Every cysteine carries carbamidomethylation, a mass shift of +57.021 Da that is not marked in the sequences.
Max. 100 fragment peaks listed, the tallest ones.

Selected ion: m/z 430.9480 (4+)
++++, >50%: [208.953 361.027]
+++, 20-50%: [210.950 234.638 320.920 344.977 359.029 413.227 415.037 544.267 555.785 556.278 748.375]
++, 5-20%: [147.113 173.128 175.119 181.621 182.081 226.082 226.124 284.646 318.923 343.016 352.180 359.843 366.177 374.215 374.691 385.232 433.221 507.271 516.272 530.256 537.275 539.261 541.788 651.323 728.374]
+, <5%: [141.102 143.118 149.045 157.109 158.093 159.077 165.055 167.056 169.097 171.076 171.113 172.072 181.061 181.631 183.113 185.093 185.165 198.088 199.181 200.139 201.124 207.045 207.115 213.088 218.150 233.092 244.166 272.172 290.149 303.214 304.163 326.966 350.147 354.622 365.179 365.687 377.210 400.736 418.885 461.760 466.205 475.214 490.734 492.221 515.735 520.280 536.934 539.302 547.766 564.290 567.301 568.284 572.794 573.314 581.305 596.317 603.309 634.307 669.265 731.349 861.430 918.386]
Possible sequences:
* ENQTGNPDHFYDRK: strong
PTMs: none | Calculated monoisotopic mass: 1719.7601 Da | Share of listed intensity explained: 7% | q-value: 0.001
Peak assignments: 147.113 = y1, 226.082 = b2-H2O, 303.214 = y2, 359.843 = y8+++, 433.221 = y6++, 490.734 = y7++, 530.256 = y8-H2O++, 539.261 = y8++, 581.305 = y4, 728.374 = y5

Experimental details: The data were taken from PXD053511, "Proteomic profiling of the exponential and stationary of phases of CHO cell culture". Organism(s): Cricetulus griseus. Experimental condition: strain: CHO-K1GS (non-antibody producing); material: cell pellet; medium: CD FortiCHO with 4 mM L-glutamine; treatment: cycloheximide before harvest; dose: 100 µg/ml for 5 min; time: 96 h (exponential phase). The sample was digested using trypsin. Instrument: Orbitrap Eclipse; fragmentation: HCD.